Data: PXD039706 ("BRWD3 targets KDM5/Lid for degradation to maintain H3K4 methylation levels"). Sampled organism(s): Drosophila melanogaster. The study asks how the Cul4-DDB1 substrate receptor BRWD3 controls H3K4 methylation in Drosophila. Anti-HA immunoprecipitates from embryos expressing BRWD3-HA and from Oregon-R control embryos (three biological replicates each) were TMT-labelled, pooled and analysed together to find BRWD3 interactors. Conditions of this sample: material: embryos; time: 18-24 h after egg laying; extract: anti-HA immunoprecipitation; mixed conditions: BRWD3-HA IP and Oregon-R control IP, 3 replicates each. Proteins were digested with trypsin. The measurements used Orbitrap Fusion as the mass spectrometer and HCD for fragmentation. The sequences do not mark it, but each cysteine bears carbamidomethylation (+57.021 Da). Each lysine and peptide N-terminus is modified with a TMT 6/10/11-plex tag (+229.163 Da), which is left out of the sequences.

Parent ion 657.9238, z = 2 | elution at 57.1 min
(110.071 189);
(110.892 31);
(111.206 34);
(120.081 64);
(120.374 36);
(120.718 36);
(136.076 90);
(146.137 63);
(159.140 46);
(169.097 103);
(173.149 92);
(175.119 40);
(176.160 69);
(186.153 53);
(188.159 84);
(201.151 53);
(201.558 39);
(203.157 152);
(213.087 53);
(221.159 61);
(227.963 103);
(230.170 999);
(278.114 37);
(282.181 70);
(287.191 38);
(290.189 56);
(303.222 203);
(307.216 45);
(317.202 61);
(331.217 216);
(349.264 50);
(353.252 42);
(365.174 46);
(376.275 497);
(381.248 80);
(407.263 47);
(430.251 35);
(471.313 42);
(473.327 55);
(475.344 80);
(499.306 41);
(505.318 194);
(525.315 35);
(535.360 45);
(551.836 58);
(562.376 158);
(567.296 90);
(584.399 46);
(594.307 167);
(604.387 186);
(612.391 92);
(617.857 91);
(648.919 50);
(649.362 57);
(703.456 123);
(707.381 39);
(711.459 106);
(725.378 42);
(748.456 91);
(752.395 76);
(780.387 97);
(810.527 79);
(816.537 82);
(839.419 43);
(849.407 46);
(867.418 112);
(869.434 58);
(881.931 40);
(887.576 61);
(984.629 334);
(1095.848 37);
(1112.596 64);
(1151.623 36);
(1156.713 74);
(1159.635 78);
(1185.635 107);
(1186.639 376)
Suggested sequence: TPALVVEK
Confidence: almost certain, 99%
Mods: only the fixed ones
Chemical formula: C55[13C]8H109N11[15N]2O16
Cleavages seen: 7 of 7
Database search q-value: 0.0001
From protein: Dynein light intermediate chain (Dlic, Q9VZ20)
Residues: 293-300
Interpreted peaks: tag ion (230.17); int PAL (282.18); a1 (303.22); b1 (331.22); y1 (376.28); int PALV (381.25); a3 (471.31); b3 (499.31); y2 (505.32); a4 (584.40); y3 (604.39); b4 (612.39); prec-H2O 2+ (648.92); y4 (703.46); b5 (711.46); b6 (810.53); y5 (816.54); y6 (887.58); y7 (984.63)